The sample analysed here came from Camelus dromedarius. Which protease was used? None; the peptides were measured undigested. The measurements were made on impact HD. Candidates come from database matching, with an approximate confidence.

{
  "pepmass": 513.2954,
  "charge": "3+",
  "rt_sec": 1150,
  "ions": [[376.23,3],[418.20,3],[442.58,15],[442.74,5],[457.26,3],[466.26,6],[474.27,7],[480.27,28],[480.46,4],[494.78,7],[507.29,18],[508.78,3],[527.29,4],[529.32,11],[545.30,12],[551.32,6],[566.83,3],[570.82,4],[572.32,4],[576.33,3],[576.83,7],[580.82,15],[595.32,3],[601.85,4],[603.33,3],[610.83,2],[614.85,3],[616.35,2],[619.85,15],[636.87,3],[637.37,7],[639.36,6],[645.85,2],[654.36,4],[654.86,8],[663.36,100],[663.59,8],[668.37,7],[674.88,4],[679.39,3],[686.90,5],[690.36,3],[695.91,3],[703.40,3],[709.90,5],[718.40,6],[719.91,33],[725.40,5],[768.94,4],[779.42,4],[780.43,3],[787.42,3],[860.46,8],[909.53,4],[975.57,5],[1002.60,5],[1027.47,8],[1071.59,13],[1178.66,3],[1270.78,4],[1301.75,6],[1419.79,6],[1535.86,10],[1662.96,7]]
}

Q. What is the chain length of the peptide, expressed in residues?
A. A total of 14 residues.

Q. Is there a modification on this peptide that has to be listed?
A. None.

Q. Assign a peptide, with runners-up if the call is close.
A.
* VLSSKDKTNVKTAF, 99%

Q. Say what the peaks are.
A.
- 418.20: int. SSKD
- 442.58: y12+++
- 466.26: y4
- 480.27: y13+++
- 507.29: precursor-H2O+++
- 576.33: y10++
- 610.83: y11-H2O++
- 619.85: y11++
- 654.36: y12-H2O++
- 654.86: y12-NH3++
- 663.36: y12++
- 679.39: y6
- 686.90: b13++
- 719.91: y13++
- 780.43: y7
- 1301.75: b12